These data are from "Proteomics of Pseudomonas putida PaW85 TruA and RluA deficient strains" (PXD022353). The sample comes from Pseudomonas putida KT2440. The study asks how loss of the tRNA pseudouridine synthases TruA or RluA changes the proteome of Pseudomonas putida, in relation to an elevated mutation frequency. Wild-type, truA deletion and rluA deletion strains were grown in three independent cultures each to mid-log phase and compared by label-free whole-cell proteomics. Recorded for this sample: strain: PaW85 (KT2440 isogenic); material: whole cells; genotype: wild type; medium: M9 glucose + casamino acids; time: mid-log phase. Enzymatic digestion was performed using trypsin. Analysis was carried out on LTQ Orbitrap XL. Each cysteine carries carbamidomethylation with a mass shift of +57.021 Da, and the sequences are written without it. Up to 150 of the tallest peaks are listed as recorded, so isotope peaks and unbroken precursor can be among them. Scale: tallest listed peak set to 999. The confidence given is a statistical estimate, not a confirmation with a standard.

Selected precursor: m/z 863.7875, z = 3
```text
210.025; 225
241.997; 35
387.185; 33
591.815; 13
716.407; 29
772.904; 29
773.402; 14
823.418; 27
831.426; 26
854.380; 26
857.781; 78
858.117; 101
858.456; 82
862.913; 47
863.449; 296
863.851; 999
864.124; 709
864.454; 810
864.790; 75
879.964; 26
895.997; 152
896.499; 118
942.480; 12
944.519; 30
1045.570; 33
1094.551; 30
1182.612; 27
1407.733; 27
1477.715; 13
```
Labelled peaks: TLN[+0.9840]G internal (387.185), y12^2 (591.815), y8 (716.407), b13^2 (772.904), b13^2 M+1 (773.402), b14^2 (823.418), y9 (831.426), p-18^3 (857.781), p-18^3 M+1 (858.117), p-18^3 M+2 (858.456), b15^2 (879.964), y10 (944.519), y11 (1045.570), b20^2 (1094.551), y12 (1182.612), b12 (1407.733)
Suggested sequence: WRNPETGKPELVHTLN[+0.9840]GSGLAVGR, 90%
PTMs: deamidation on N16; Formula: C113H181N35O35; Precursor error: -2.0 ppm; Intensity explained: 15%; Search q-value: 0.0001